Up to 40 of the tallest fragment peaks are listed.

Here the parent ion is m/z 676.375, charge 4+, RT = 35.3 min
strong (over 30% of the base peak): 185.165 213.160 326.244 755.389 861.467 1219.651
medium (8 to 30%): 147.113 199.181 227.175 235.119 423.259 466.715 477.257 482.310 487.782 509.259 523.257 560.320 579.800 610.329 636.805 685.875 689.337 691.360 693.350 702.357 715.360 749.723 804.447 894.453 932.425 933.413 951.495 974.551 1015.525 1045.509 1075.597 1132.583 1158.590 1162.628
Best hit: IVIIPHKNPDGDAIGSTLGLMHYLK
Confidence: 99%
Elemental formula: C123H200N32O34S
Monoisotopic mass: 2701.4625 Da
Protein: Phosphoesterase RecJ domain protein (Celly_0266, F0RH63)
Measured neutral mass: 2701.471 Da
Order not fixed by the main ion series: I1-V2, P5-H6, K7-N8, P9-A13, Y23-L24
Explained peaks:
a2	185.165
b2	213.160
y7	861.467
b3	326.244
y11	1219.651
y21^3+	755.389
II-28 internal	199.181
y8	974.551
y21^2+	1132.583
y5	691.360
y4	560.320
II internal	227.175
y9	1075.597
y3	423.259
PH internal	235.119
y10	1162.628
y11^2+	610.329
y6	804.447
y1	147.113
b13^2+	685.875
y19^2+	1015.525
y17^2+	894.453
PHKN internal	477.257
y8^2+	487.782
PHKNPD internal	689.337

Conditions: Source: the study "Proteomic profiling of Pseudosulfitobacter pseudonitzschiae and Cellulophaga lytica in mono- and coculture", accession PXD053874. The study covers Cellulophaga lytica and Pseudosulfitobacter pseudonitzschiae. The sample: material: cells from agar colonies; medium: RMAR agar (1.2% agar). The digesting enzyme was trypsin. Which instrument and fragmentation? Orbitrap Exploris 480 and HCD.